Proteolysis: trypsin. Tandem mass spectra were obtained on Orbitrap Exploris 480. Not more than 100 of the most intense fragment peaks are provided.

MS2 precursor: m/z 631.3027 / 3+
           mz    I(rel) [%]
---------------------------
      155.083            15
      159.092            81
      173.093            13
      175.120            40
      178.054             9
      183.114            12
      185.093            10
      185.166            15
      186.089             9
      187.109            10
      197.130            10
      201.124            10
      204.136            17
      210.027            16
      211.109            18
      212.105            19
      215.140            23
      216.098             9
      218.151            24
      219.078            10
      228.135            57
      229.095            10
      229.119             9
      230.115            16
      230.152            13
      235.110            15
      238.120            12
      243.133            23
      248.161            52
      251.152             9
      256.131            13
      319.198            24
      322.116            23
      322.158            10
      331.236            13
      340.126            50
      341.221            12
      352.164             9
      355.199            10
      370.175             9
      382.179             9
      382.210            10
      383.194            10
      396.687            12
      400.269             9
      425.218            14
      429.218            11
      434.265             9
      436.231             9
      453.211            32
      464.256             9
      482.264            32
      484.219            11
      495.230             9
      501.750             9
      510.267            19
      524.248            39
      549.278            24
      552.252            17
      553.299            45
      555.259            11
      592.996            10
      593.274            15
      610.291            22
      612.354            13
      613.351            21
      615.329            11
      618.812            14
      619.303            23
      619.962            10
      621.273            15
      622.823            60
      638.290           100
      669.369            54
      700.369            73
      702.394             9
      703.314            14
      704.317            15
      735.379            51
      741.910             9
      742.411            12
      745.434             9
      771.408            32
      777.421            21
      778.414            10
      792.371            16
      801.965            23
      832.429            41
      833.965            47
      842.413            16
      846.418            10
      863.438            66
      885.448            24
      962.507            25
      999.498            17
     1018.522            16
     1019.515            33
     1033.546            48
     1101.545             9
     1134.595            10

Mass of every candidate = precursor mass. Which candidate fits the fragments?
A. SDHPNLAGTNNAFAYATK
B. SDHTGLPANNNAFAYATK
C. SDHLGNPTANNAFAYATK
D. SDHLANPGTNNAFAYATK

D
b and y ions with a match: 11 for A, 9 for B, 10 for C and 14 for D.

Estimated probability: 0.99
Peak assignments: 230.152 [y_2-H2O], 238.120 [int PGT-H2O], 248.161 [y_2], 256.131 [int PGT], 319.198 [y_3], 322.116 [b_3-H2O], 340.126 [b_3], 370.175 [int NPGT], 382.179 [int FAY], 396.687 [b_8^2+], 425.218 [a_4], 436.231 [int HLAN], 453.211 [b_4], 464.256 [y_4-H2O], 482.264 [y_4], 484.219 [int PGTNN], 495.230 [b_10-H2O^2+], 524.248 [b_5], 552.252 [b_11-H2O^2+], 553.299 [y_5], 610.291 [a_6], 618.812 [y_12-H2O^2+], 619.303 [y_12-NH3^2+], 638.290 [b_6], 700.369 [y_6], 771.408 [y_7], 792.371 [b_8], 885.448 [y_8], 999.498 [y_9]